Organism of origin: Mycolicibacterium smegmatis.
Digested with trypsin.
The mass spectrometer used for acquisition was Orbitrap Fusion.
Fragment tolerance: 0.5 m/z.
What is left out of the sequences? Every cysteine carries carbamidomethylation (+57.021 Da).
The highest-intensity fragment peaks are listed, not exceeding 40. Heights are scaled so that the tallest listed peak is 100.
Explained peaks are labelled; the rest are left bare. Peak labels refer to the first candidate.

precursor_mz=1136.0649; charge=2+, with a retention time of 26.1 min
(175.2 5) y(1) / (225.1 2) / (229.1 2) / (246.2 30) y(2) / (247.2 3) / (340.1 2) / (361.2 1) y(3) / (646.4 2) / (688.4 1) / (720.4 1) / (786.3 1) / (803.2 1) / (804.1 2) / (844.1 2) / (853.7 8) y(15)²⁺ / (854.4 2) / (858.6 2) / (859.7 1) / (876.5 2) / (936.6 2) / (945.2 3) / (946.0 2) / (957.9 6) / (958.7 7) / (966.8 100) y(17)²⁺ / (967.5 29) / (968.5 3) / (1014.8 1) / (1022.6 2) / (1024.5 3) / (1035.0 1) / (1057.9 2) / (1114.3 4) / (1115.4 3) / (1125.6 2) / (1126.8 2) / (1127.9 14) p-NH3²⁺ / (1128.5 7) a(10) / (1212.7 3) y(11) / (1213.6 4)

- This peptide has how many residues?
  Residue count: 20.

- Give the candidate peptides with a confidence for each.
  {"SHDPETHVRPQINVATQDAR": "very strong, 99%"}